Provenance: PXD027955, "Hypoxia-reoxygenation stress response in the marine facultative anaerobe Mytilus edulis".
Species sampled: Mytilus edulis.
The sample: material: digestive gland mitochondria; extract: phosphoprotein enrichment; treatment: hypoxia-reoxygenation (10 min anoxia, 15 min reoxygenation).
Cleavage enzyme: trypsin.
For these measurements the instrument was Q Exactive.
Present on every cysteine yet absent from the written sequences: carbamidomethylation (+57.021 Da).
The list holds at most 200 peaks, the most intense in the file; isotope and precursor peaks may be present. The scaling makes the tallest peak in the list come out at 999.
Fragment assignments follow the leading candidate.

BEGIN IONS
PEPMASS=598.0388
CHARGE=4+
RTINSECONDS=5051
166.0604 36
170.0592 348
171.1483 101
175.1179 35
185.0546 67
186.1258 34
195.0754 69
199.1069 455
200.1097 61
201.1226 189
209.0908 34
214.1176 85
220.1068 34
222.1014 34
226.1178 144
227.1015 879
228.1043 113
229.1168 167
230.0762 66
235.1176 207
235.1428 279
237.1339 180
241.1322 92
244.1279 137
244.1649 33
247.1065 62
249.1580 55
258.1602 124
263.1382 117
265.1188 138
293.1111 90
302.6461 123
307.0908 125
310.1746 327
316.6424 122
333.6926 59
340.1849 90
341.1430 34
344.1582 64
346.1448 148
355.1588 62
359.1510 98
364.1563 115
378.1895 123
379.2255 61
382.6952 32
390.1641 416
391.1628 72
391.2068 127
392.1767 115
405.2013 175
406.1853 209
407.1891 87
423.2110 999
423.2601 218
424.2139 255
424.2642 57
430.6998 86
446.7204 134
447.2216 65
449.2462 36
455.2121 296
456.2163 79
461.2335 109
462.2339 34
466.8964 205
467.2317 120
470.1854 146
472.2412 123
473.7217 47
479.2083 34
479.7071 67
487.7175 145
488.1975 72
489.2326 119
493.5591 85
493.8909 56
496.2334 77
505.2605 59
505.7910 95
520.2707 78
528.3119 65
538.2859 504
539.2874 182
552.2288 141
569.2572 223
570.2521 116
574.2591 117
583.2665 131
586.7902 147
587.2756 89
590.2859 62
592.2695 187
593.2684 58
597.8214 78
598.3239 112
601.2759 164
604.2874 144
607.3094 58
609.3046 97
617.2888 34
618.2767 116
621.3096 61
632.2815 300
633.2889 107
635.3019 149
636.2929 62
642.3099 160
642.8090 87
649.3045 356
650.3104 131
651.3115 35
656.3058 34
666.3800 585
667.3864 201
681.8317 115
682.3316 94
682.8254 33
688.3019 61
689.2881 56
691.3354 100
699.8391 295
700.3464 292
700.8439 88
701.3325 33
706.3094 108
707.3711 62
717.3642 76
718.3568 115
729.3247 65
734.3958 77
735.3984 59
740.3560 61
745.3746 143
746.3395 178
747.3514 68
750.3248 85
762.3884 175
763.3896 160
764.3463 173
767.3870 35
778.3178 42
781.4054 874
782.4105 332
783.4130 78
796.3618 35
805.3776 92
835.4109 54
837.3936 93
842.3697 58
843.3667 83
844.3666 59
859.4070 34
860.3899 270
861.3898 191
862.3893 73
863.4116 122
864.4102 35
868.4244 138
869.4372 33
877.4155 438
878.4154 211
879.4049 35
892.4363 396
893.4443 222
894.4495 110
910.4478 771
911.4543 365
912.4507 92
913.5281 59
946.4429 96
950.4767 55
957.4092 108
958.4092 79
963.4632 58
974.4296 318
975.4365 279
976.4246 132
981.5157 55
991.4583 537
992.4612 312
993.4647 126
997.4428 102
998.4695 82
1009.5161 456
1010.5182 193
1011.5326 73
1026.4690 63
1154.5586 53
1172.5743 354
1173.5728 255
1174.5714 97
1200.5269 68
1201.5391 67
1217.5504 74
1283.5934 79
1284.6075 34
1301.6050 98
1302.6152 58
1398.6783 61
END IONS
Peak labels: y2 (310.1746), y3 (423.2601), y4 (538.2859), y5 (666.3800), y5++ (333.6926), y6 (781.4054), y6++ (391.2068), y7 (910.4478), y8 (1009.5161), y8++ (505.2605), y9 (1172.5743), y9++ (586.7902), y10 (1301.6050), y11 (1398.6783), y11++ (699.8391), y11+++ (466.8964), b3 (423.2110), b4 (520.2707), b5 (649.3045), b6 (762.3884), b7 (877.4155), b8 (991.4583), b8++ (496.2334), b10 (1217.5504), y6-NH3++ (382.6952), y7-H2O (892.4363), y7-H2O++ (446.7204), y9-H2O (1154.5586), y10-H2O++ (642.3099), y13-H2O++ (805.3776), b3-H2O (405.2013), b7-H2O (859.4070), b8-NH3 (974.4296), b8-NH3++ (487.7175), b10-NH3 (1200.5269), b13-NH3++ (796.3618), a2 (258.1602), a5 (621.3096), a6 (734.3958), a8 (963.4632), internal PE-CO (199.1069), internal ID-CO (201.1226), internal PE-H2O (209.0908), internal PE (227.1015), internal ID (229.1168), internal DN (230.0762), internal HP (235.1176), internal YV-CO (235.1428), internal VH (237.1339), internal DK (244.1279), internal YV (263.1382), internal EY-CO (265.1188), internal EY (293.1111), internal PEI (340.1849), internal NPE (341.1430), internal PEY (390.1641), internal EYV (392.1767), internal PEID (455.2121), internal VEDK (472.2412), internal EDKD (488.1975), internal PEYV (489.2326), internal PEIDN (569.2572), internal PEYVE (618.2767), internal PE-CO M+1 (200.1097), internal PE M+1 (228.1043), b3 M+1 (424.2139), y3 M+1 (424.2642), y7-H2O++ M+1 (447.2216), internal PEID M+1 (456.2163), y11+++ M+1 (467.2317), y4 M+1 (539.2874), y10-H2O++ M+1 (642.8090), b5 M+1 (650.3104), b5 M+2 (651.3115), y5 M+1 (667.3864), y11++ M+1 (700.3464), y11++ M+2 (700.8439), a6 M+1 (735.3984), b6 M+1 (763.3896), y6 M+1 (782.4105), y6 M+2 (783.4130), b7 M+1 (878.4154), y7-H2O M+1 (893.4443), y7-H2O M+2 (894.4495), y7 M+1 (911.4543), y7 M+2 (912.4507), b8-NH3 M+1 (975.4365), b8 M+1 (992.4612), b8 M+2 (993.4647), y8 M+1 (1010.5182), y9 M+1 (1173.5728), y9 M+2 (1174.5714), b10-NH3 M+1 (1201.5391), y10 M+1 (1302.6152)
Putative IDs:
- WVHPEIDNPEYVEDKDLYK, 99%
PTMs: none; Elemental formula: C110H157N25O35; Precursor mass error: -0.5 ppm; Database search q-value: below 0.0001; Stretches of unproven order: W1-H3, Y18-K19